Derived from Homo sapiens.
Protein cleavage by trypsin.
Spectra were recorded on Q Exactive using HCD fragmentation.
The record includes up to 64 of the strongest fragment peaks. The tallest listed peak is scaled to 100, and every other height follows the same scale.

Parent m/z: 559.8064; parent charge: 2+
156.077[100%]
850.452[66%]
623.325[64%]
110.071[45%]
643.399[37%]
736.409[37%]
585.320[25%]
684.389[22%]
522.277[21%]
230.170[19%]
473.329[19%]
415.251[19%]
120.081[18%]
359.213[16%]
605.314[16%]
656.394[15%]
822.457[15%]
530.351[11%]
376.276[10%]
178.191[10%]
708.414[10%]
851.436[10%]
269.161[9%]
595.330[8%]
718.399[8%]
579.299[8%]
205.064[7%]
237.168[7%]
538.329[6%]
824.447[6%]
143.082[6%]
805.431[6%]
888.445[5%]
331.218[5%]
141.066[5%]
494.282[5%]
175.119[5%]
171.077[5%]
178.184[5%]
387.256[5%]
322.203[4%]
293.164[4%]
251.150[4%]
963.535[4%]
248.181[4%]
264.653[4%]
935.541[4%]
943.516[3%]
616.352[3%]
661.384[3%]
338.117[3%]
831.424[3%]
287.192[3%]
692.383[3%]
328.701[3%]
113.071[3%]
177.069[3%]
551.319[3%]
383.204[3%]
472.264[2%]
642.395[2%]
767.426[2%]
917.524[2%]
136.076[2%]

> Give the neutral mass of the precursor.
With 1.00728 as the proton mass, (m/z − 1.00728) × 2 = 1117.598 Da.

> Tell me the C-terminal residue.
H = histidine.

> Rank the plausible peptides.
[TMT6plex]-EYTINIH, probability 0.98

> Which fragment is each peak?
- Imm-H, 110.071
- Imm-Y, 136.076
- y1, 156.077
- cleaved tag, 230.170
- y2-H2O, 251.150
- y2, 269.161
- a1, 331.218
- b1, 359.213
- y3, 383.204
- a2, 494.282
- b2, 522.277
- a3, 595.330
- b3-H2O, 605.314
- b3, 623.325
- a4, 708.414
- b4-H2O, 718.399
- b4, 736.409
- a5, 822.457
- b5, 850.452
- a6, 935.541
- b6, 963.535